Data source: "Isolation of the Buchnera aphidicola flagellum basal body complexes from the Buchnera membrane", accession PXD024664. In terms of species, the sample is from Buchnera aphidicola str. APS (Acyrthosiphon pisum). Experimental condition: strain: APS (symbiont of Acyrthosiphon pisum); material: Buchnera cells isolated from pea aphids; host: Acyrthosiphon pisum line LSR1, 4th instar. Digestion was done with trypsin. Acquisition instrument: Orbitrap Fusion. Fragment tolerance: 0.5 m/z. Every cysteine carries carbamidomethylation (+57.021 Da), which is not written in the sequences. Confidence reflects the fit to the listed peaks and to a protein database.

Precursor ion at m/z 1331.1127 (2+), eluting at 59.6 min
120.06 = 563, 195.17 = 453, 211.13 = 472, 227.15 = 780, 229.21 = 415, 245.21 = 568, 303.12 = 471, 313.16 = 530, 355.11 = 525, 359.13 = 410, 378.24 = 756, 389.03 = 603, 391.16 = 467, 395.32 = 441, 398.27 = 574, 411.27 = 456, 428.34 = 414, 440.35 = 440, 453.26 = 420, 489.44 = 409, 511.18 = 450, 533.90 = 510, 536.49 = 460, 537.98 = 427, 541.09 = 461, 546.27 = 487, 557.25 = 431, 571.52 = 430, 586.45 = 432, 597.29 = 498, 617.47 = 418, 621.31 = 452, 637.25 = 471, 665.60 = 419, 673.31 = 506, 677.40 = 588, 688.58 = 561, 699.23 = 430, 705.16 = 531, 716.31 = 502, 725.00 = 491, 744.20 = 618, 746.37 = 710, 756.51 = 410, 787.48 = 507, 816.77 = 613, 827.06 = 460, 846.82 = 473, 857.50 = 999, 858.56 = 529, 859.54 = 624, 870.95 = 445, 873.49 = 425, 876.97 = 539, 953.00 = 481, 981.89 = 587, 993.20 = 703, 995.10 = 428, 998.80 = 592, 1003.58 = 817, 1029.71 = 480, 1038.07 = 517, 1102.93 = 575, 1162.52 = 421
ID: GEFDDLPEQAFYM[Oxidation]VGSIEEVIEK
How sure: 90%
Runners-up: nothing close
Mods: oxidation on M13
Molecular formula: C119H177N25O42S
Error: -3.6 ppm
Backbone bonds with an ion: 5 of 22
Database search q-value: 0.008
From protein: ATP synthase subunit beta (atpD, P57124)
Residues: 439-461
Marked peaks:
120.06 immonium F
546.27 b5-H2O
617.47 y5
677.40 b6
746.37 y6
859.54 y7
993.20 y17++
1003.58 y9